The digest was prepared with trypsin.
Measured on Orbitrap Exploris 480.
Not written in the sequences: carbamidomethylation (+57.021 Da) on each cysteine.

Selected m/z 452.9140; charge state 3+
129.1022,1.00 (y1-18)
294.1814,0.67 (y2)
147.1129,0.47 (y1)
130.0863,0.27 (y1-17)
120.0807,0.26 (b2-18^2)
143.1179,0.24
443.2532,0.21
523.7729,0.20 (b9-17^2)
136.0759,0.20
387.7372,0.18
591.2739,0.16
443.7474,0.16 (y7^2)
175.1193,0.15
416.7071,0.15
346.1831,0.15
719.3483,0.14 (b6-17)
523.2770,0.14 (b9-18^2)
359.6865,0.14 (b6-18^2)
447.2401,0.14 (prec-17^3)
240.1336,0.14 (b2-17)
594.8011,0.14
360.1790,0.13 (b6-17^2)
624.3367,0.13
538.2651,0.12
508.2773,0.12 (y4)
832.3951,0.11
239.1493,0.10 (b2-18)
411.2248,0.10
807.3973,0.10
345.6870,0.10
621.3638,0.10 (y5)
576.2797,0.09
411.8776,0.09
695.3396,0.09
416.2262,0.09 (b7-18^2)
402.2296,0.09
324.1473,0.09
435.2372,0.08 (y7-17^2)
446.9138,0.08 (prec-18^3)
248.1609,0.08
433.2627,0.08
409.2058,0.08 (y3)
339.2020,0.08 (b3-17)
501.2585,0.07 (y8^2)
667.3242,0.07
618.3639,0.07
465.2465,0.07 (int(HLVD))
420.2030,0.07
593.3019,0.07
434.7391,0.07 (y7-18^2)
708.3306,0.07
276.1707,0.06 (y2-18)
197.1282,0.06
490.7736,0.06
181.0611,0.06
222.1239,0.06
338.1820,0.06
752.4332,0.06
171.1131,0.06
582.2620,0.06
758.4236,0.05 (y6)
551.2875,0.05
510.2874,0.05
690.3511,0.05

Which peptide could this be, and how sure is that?
QKVDQHLVDFK
Assignment confidence: 0.99
Other possibilities: none in contention

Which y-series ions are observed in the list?
y1, y2, y3, y4, y5, y6, y7 and y8.

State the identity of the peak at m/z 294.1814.
The peak at m/z 294.1814 is y2: the last 2 residues (FK), charge 1+.